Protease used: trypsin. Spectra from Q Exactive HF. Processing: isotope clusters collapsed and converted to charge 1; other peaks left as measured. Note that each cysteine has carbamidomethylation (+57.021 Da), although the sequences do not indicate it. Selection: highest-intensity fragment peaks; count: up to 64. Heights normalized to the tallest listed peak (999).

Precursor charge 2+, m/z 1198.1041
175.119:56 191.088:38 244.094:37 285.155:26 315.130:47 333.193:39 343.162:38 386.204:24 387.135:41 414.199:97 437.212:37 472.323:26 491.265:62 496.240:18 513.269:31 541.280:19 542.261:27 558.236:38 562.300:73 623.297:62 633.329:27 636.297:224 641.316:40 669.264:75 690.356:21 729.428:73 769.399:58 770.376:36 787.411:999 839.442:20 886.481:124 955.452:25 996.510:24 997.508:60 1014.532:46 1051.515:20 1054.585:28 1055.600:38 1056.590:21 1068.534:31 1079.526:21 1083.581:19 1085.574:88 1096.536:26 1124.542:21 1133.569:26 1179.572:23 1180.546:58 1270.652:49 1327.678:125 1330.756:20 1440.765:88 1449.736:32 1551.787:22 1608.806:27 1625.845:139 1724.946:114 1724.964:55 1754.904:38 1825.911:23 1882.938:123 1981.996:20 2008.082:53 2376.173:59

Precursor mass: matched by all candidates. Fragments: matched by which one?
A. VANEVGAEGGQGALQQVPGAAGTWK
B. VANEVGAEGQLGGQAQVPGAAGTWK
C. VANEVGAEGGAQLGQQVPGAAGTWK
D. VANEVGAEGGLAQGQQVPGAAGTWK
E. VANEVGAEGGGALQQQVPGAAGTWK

Option: B; peptide: VANEVGAEGQLGGQAQVPGAAGTWK.

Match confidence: 0.99
Fragment assignments:
y8	787.411
y17	1625.845
y14	1327.678
y9	886.481
y20	1882.938
b4	414.199
y11	1085.574
y15	1440.765
y5	562.300
y4	491.265
y10-NH3	997.508
y8-H2O	769.399
y13	1270.652
int ANE	315.130
y10	1014.532
b7	641.316
y2	333.193
y18	1754.904
int NEV	343.162
int NE	244.094
b8	770.376
b11	1068.534
b5	513.269
b17	1608.806
y6	633.329
b3	285.155
b10	955.452
a4	386.204
y19	1825.911
y16-NH3	1551.787
y7	690.356
b11-NH3	1051.515
y21	1981.996
b5-NH3	496.240